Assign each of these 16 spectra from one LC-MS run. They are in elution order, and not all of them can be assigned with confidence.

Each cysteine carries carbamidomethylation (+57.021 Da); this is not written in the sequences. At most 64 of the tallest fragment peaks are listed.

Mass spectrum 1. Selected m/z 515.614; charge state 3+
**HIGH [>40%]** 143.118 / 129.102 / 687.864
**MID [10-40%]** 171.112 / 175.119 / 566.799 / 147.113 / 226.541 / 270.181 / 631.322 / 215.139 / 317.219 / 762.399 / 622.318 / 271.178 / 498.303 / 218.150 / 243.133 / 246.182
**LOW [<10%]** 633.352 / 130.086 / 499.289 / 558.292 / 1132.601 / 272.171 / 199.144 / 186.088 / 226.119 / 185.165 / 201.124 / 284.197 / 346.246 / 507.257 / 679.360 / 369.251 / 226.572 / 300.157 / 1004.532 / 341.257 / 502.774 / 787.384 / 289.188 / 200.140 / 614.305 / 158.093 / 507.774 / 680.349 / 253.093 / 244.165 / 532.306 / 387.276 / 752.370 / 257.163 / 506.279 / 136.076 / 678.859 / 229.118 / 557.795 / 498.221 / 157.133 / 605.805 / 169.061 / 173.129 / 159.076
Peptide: AVLEGANKETADKAK
Match confidence: 99%
Modified residues: none; Molecular formula: C65H113N19O24; Theoretical neutral mass: 1543.8206 Da
Assignments: 147.113 = y1 +K, 218.150 = y2 +A, 346.246 = y3 +K, 532.306 = y5 +AD, 633.352 = y6 +T, 762.399 = y7 +E, 1004.532 = y9 +NK, 502.774 = y9++, 1132.601 = y11 +GA, 566.799 = y11++, 631.322 = y12++ +E, 687.864 = y13++ +L, 171.112 = b2 +AV, 284.197 = b3 +L, 507.257 = b10++, 129.102 = y1-H2O, 130.086 = y1-NH3, 200.140 = y2-H2O, 201.124 = y2-NH3, 557.795 = y11-H2O++, 558.292 = y11-NH3++, 622.318 = y12-H2O++, 678.859 = y13-H2O++, 679.360 = y13-NH3++, 143.118 = a2, 158.093 = int. AN-CO, 186.088 = int. AN, 215.139 = int. LE-CO, 243.133 = int. LE, 300.157 = int. LEG

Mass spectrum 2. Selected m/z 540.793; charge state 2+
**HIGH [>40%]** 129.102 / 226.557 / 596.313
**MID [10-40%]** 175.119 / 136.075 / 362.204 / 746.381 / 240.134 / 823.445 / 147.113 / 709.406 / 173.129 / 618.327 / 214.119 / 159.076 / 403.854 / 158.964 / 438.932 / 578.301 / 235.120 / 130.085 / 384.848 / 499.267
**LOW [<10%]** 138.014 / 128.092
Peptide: GTVNLPHGTGK
Match confidence: 99%
Modified residues: none; Molecular formula: C46H77N15O15; Theoretical neutral mass: 1079.5724 Da
Assignments: 147.113 = y1 +K, 362.204 = y4 +GTG, 499.267 = y5 +H, 596.313 = y6 +P, 709.406 = y7 +L, 823.445 = y8 +N, 159.076 = b2 +GT, 129.102 = y1-H2O, 130.085 = y1-NH3, 578.301 = y6-H2O, 240.134 = b3-H2O

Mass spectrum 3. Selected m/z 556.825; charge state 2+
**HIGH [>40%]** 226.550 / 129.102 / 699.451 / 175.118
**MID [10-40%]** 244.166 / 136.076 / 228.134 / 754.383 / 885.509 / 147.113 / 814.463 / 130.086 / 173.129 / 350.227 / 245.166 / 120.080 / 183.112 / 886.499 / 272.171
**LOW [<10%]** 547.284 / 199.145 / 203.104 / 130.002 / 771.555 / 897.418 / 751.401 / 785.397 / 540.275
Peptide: no confident match

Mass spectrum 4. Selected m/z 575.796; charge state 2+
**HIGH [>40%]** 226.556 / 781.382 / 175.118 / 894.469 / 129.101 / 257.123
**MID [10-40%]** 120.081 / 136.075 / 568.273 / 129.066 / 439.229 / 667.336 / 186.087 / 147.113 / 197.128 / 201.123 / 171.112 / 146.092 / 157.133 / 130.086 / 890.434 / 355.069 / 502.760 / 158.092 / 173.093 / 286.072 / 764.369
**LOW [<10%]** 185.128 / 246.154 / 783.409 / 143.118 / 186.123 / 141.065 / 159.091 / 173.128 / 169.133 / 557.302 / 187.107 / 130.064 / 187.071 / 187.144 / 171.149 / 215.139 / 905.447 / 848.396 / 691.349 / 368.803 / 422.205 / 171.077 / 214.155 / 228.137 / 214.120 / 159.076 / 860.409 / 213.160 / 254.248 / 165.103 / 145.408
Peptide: none found

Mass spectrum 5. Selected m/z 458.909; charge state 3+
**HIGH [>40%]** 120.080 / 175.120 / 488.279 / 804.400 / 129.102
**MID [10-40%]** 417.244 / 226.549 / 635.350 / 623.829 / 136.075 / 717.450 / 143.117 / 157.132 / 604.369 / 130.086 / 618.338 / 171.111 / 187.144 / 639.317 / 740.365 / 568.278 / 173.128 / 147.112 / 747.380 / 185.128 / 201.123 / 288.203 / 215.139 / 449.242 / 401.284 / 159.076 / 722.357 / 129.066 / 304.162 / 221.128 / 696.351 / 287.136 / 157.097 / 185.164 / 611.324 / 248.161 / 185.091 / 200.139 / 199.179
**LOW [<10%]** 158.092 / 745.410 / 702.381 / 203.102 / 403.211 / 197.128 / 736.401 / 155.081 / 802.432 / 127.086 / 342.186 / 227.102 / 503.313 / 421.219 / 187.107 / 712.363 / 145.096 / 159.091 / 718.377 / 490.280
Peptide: GAGRPEATFAIER
Match confidence: 98%
Modified residues: none; Molecular formula: C59H95N19O19; Theoretical neutral mass: 1373.7052 Da
Assignments: 175.120 = y1 +R, 304.162 = y2 +E, 417.244 = y3 +I, 488.279 = y4 +A, 635.350 = y5 +F, 736.401 = y6 +T, 623.829 = y11++, 129.066 = b2 +GA, 342.186 = b4 +GR, 568.278 = b6 +PE, 639.317 = b7 +A, 740.365 = b8 +T, 287.136 = y2-NH3, 718.377 = y6-H2O, 722.357 = b8-H2O, 158.092 = a3, 611.324 = a7, 157.132 = int. AI-CO, 185.128 = int. AI, 227.102 = int. PE, 120.080 = immonium F

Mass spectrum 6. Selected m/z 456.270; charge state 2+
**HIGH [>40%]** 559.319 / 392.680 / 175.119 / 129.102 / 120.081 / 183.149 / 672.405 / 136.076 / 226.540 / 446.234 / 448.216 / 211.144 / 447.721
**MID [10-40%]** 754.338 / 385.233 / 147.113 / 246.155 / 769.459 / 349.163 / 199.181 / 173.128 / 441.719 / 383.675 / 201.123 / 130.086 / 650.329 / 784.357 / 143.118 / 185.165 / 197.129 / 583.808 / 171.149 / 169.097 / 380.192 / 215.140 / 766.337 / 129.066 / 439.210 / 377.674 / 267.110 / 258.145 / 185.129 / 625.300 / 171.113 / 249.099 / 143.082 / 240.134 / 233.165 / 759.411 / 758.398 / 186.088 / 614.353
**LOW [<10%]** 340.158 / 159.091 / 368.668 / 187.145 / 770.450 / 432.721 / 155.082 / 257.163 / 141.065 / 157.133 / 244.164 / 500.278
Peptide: APALLEAAR
Match confidence: 85%
Also possible: something unlisted [15%]
Modified residues: none; Molecular formula: C40H70N12O12; Theoretical neutral mass: 910.5236 Da
Assignments: 175.119 = y1 +R, 246.155 = y2 +A, 446.234 = y4 +EA, 559.319 = y5 +L, 672.405 = y6 +L, 169.097 = b2 +AP, 240.134 = b3 +A

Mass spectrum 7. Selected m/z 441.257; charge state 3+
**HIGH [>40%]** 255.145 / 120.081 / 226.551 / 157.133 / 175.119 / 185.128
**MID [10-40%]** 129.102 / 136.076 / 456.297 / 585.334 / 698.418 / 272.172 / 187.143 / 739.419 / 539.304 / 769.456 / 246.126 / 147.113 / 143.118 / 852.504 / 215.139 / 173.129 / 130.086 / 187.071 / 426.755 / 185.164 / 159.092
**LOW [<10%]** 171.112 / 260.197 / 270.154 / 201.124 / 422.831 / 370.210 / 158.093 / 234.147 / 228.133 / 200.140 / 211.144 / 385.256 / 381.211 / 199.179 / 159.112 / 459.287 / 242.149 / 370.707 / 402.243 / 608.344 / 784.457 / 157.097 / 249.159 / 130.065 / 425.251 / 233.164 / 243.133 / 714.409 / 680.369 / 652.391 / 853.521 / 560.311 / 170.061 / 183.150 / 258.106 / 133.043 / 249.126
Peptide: LAEGVLSLHAVGR
Match confidence: 99%
Modified residues: none; Molecular formula: C58H100N18O17; Theoretical neutral mass: 1320.7514 Da
Assignments: 175.119 = y1 +R, 402.243 = y4 +AVG, 539.304 = y5 +H, 270.154 = y5++, 652.391 = y6 +L, 739.419 = y7 +S, 370.210 = y7++, 852.504 = y8 +L, 426.755 = y8++, 185.128 = b2 +LA, 158.093 = y1-NH3, 560.311 = y11-H2O++, 157.133 = a2, 228.133 = int. AVG, 258.106 = int. AEG

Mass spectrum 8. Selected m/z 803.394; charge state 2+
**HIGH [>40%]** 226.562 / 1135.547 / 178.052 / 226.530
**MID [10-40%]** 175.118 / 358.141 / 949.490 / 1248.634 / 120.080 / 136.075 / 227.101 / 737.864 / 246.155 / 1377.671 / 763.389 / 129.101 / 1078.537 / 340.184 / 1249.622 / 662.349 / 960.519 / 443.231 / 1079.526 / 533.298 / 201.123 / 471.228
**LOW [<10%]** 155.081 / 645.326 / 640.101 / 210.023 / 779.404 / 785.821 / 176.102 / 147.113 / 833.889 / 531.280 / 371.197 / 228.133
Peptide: MPELGESVTEGTVTR
Match confidence: 99%
Modified residues: none; Molecular formula: C66H112N18O26S; Theoretical neutral mass: 1604.7716 Da
Assignments: 175.118 = y1 +R, 533.298 = y5, 662.349 = y6 +E, 763.389 = y7 +T, 949.490 = y9 +SV, 1078.537 = y10 +E, 1135.547 = y11 +G, 1248.634 = y12 +L, 1377.671 = y13 +E, 737.864 = y14++ +P, 358.141 = b3 +MPE, 471.228 = b4 +L, 645.326 = y6-NH3, 443.231 = a4, 340.184 = int. PEL

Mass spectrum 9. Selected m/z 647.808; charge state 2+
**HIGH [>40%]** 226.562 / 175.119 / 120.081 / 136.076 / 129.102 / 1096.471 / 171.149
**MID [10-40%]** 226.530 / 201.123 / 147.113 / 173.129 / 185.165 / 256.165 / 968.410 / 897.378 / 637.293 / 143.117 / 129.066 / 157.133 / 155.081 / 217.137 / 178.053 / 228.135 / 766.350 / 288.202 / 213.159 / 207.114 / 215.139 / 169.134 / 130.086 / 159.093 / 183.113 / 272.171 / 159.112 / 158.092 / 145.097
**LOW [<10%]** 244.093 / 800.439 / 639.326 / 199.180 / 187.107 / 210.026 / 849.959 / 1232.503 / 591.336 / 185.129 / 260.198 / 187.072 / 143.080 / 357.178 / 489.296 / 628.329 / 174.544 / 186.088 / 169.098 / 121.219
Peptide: VVGAAMEEAFDR
Match confidence: 95%
Modified residues: none; Molecular formula: C55H87N15O19S; Theoretical neutral mass: 1293.6023 Da
Assignments: 175.119 = y1 +R, 637.293 = y5, 897.378 = y7 +ME, 968.410 = y8 +A, 1096.471 = y10 +GA, 256.165 = b3 +VVG, 158.092 = y1-NH3, 171.149 = a2, 228.135 = int. VGA, 120.081 = immonium F

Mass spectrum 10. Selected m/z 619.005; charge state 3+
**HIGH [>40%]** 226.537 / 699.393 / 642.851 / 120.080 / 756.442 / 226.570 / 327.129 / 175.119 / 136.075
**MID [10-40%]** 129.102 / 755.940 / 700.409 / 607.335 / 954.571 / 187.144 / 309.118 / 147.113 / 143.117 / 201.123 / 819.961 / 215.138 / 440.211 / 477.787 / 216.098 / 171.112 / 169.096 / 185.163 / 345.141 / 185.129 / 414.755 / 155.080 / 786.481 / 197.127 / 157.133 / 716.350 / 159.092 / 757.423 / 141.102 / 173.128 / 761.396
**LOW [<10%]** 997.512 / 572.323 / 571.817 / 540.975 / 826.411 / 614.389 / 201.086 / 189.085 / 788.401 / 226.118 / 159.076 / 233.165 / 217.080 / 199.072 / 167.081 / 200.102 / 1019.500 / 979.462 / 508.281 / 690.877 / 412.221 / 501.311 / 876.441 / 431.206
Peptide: ESQILAAQADREAAILR
Match confidence: 99%
Modified residues: none; Molecular formula: C78H135N25O27; Theoretical neutral mass: 1853.9959 Da
Assignments: 175.119 = y1 +R, 414.755 = y7++, 571.817 = y10++ +QAD, 607.335 = y11++ +A, 642.851 = y12++ +A, 699.393 = y13++ +L, 755.940 = y14++ +I, 819.961 = y15++ +Q, 217.080 = b2 +ES, 345.141 = b3 +Q, 690.877 = y13-NH3++, 199.072 = b2-H2O, 327.129 = b3-H2O, 440.211 = b4-H2O, 189.085 = a2, 572.323 = y10++ isotope, 756.442 = y14++ isotope

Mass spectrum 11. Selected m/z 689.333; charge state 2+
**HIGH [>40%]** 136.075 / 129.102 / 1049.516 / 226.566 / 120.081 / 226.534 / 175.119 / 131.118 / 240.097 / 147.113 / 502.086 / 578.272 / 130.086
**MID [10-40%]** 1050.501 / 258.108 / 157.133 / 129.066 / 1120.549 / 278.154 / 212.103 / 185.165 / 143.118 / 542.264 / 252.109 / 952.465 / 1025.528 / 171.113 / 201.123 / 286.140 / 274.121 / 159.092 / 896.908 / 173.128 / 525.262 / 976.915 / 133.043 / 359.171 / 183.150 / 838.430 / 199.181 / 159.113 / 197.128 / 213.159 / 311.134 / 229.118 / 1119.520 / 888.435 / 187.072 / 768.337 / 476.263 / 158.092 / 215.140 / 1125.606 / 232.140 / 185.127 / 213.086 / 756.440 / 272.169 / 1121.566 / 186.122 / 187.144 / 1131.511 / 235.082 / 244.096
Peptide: EQAPNFLSVCGR
Match confidence: 99%
Modified residues: only the fixed ones; Molecular formula: C58H92N18O19S; Theoretical neutral mass: 1376.6507 Da
Assignments: 175.119 = y1 +R, 232.140 = y2 +G, 578.272 = y5 +SVC, 838.430 = y7 +FL, 952.465 = y8 +N, 1049.516 = y9 +P, 525.262 = y9++, 1120.549 = y10 +A, 258.108 = b2 +EQ, 158.092 = y1-NH3, 240.097 = b2-H2O, 311.134 = b3-H2O, 359.171 = int. PNF, 120.081 = immonium F, 133.043 = immonium C(cam)

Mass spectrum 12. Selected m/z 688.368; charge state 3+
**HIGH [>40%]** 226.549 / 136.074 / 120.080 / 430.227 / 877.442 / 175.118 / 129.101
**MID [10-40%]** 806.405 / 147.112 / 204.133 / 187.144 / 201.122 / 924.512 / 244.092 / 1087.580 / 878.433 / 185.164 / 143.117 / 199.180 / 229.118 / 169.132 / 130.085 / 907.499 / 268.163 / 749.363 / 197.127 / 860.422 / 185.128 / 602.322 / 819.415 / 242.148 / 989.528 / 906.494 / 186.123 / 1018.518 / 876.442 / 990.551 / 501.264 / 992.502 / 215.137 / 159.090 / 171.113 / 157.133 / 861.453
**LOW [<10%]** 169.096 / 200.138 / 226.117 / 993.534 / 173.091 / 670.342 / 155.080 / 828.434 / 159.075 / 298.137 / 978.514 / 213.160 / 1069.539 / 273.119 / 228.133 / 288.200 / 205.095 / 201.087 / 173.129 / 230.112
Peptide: ENISKPVVGYVAGFTAPEGK
Match confidence: 98%
Modified residues: none; Molecular formula: C94H147N23O29; Theoretical neutral mass: 2062.0735 Da
Assignments: 147.112 = y1 +K, 204.133 = y2 +G, 430.227 = y4 +PE, 501.264 = y5 +A, 602.322 = y6 +T, 806.405 = y8 +GF, 877.442 = y9 +A, 244.092 = b2 +EN, 924.512 = b9, 1087.580 = b10 +Y, 129.101 = y1-H2O, 130.085 = y1-NH3, 186.123 = y2-H2O, 860.422 = y9-NH3, 906.494 = b9-H2O, 907.499 = b9-NH3, 143.117 = int. VA-CO, 155.080 = int. TA-H2O, 169.096 = int. AP, 169.132 = int. PV-CO, 171.113 = int. VA, 173.091 = int. TA, 173.129 = int. IS-CO, 197.127 = int. PV, 200.138 = int. NI-CO, 201.122 = int. IS, 205.095 = int. GF, 228.133 = int. NI, 298.137 = int. APE, 120.080 = immonium F, 136.074 = immonium Y

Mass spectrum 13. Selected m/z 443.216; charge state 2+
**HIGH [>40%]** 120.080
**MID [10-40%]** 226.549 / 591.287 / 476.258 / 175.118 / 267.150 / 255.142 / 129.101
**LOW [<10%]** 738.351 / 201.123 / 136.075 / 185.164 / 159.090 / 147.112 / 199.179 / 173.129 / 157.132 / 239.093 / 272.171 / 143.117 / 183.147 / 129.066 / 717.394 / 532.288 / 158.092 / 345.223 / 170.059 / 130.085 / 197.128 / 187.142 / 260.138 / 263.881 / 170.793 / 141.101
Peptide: FFDGFPR
Match confidence: 90%
Modified residues: none; Molecular formula: C44H56N10O10; Theoretical neutral mass: 884.4181 Da
Assignments: 175.118 = y1 +R, 272.171 = y2 +P, 476.258 = y4 +GF, 591.287 = y5 +D, 738.351 = y6 +F, 158.092 = y1-NH3, 255.142 = y2-NH3, 267.150 = a2, 120.080 = immonium F

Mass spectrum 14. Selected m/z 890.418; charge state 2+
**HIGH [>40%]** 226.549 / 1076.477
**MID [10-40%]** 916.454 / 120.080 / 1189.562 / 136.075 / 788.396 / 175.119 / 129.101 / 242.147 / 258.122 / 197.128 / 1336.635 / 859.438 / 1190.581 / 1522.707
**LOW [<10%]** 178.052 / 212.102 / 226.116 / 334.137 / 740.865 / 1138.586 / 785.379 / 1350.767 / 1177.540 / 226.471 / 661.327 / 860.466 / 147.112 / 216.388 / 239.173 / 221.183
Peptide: AWADFICGAGQATGGAAR
Match confidence: 90%
Modified residues: only the fixed ones; Molecular formula: C76H114N24O24S; Theoretical neutral mass: 1778.8159 Da
Assignments: 175.119 = y1 +R, 788.396 = y9, 859.438 = y10 +A, 916.454 = y11 +G, 1076.477 = y12 +C, 1189.562 = y13 +I, 1336.635 = y14 +F, 1522.707 = y16 +AD, 258.122 = b2 +AW, 334.137 = int. ADF, 120.080 = immonium F

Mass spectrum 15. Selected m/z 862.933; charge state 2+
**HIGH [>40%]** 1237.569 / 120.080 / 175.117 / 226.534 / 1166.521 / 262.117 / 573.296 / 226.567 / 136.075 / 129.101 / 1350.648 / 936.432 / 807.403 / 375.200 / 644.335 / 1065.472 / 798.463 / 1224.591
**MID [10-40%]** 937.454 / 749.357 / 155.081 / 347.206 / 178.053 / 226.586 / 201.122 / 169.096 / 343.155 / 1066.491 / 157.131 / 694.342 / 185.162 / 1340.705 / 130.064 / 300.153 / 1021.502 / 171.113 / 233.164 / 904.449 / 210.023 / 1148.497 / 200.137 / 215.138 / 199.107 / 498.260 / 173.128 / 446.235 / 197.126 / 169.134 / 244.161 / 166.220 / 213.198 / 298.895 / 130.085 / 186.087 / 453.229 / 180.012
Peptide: GGFILATEEYAPSVDR
Match confidence: 99%
Modified residues: none; Molecular formula: C77H117N19O26; Theoretical neutral mass: 1723.8417 Da
Assignments: 175.117 = y1 +R, 573.296 = y5, 644.335 = y6 +A, 807.403 = y7 +Y, 936.432 = y8 +E, 1065.472 = y9 +E, 1166.521 = y10 +T, 1237.569 = y11 +A, 1350.648 = y12 +L, 262.117 = b3 +GGF, 375.200 = b4 +I, 1148.497 = y10-H2O, 347.206 = a4, 169.096 = int. AP, 120.080 = immonium F, 136.075 = immonium Y

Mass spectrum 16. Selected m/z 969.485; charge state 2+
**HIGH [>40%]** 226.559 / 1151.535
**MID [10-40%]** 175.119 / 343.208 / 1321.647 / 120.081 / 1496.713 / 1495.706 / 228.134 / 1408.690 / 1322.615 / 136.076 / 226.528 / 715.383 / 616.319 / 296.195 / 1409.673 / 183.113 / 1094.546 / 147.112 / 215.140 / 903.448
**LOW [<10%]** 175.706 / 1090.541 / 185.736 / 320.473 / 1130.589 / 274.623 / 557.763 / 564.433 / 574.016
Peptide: VTLESSGLGTYDVSWPAR
Match confidence: 99%
Modified residues: none; Molecular formula: C86H132N22O29; Theoretical neutral mass: 1936.9531 Da
Assignments: 175.119 = y1 +R, 343.208 = y3 +PA, 616.319 = y5 +SW, 715.383 = y6 +V, 1094.546 = y9 +TYD, 1151.535 = y10 +G, 1321.647 = y12 +GL, 1408.690 = y13 +S, 1495.706 = y14 +S, 1409.673 = b14, 183.113 = b2-H2O, 296.195 = b3-H2O, 1090.541 = b11-H2O, 215.140 = int. TL, 228.134 = int. GLG, 136.076 = immonium Y, 1496.713 = y14 isotope

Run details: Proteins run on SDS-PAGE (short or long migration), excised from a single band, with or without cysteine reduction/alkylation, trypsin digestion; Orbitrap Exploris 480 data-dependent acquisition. Sample conditions: material: tomb wall material. Enzymatic digestion was performed using trypsin. Instrument for these spectra: Orbitrap Exploris 480.